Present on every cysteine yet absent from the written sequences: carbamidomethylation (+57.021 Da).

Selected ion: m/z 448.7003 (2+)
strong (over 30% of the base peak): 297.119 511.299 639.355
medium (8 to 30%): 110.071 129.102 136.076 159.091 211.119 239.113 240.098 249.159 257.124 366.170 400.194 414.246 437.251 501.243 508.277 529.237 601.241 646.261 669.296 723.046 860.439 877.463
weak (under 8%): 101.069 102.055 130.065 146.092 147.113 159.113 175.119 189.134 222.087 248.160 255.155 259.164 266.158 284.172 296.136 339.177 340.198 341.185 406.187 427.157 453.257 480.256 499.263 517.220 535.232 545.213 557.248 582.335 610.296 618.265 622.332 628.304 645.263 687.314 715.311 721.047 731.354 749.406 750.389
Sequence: NNCPYTK 0.90
PTMs: only the fixed ones; Molecular formula: C37H57N11O13S; Explained intensity: 8%; Bonds covered: 3 of 6; Measured neutral mass: 895.386 Da; Residues the ladder does not order: N1-C3, P4-Y5
Peak annotations: [(129.102, "y1-H2O"), (136.076, "imm(Y)"), (147.113, "y1"), (248.160, "y2"), (508.277, "y4")]

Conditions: The study traces how sperm conjugation evolved across arthropods and uses comparative proteomics of spermatostyles (sperm conjugate structures) from true bugs to test for molecular convergence with beetles. Spermatostyles pooled from several males were prepared in two replicate samples per species, each split into four gel slices. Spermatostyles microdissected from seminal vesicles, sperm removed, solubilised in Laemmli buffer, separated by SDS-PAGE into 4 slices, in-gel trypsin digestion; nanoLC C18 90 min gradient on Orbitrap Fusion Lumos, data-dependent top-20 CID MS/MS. Conditions of this sample: organism: Cuerna striata; material: spermatostyles (pooled from several males); extract: SDS-PAGE gel slice, in-gel tryptic digest; fraction: gel slice 3. Digestion protease: trypsin. Note that the instrument was Orbitrap Fusion Lumos.